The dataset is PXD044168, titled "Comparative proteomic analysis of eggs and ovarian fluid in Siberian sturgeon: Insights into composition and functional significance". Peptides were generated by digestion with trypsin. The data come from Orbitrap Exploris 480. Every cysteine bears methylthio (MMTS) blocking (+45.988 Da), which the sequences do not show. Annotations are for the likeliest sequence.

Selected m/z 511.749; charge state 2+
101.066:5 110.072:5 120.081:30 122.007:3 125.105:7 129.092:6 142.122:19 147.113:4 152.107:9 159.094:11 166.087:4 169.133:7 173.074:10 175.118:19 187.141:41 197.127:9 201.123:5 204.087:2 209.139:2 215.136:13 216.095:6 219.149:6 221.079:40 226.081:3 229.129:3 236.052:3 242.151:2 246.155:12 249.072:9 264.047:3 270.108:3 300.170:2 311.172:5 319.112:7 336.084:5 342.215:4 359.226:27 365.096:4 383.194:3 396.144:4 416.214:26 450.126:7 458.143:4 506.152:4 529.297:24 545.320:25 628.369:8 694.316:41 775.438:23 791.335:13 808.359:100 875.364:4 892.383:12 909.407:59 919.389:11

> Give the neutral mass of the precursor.
Using (m/z − 1.00728) × 2, the mass is 1021.483 Da.

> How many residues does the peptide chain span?
Peptide length = 8 residues.

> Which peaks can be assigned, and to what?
{"imm(W)": 159.09, "y1": 175.12, "a2": 187.14, "b2-H2O": 197.13, "b2": 215.14, "y2-NH3": 229.13, "internal NC-CO": 236.05, "y2": 246.16, "internal NC": 264.05, "internal WL": 300.17, "b3-H2O": 311.17, "internal CW": 336.08, "y3-NH3": 342.22, "internal TNC": 365.10, "internal NCW": 450.13, "y4": 545.32, "y5": 694.32, "y6-NH3": 791.34, "y6": 808.36, "y7-NH3": 892.38, "y7": 909.41}

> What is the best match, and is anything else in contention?
LTNCWLAR
Est. probability: 0.99

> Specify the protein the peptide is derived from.
phosphoenolpyruvate carboxykinase (GTP) (A0A0C4FY41), residues 86 to 93.

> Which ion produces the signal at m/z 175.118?
The peak at m/z 175.118 is y1: the last residue (R), charge 1+.

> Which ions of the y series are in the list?
y1, y2, y4, y5, y6 and y7.

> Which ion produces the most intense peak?
The peak at m/z 808.359 comes from y6, that is, the last 6 residues (NCWLAR), charge 1+.